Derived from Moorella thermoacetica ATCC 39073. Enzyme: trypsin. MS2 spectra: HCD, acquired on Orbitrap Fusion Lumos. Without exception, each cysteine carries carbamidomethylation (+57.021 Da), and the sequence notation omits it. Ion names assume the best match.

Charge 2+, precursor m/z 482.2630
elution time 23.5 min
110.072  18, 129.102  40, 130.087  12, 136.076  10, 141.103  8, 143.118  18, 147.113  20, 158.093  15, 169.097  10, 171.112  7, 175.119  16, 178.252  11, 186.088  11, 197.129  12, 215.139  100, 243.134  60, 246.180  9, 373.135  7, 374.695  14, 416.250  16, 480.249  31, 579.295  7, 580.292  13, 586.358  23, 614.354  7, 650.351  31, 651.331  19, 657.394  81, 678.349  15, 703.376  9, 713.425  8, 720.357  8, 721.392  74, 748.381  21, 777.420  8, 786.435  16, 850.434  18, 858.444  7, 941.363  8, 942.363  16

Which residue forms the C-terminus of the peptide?
Lysine (K).

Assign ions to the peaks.
y_1 147.11 | y_2 246.18 | y_4 480.25 | y_6 650.35 | y_7 721.39 | y_8 850.43 | b_2 243.13 | y_1-18 129.10 | y_1-17 130.09 | y_4-64 416.25 | y_6-64 586.36 | y_7-64 657.39 | y_7-18 703.38 | y_8-64 786.44 | a_2 215.14 | GI-28 internal 143.12 | GI internal 171.11

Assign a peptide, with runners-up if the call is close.
LEAGISM(+15.99)VK
Est. probability: 0.99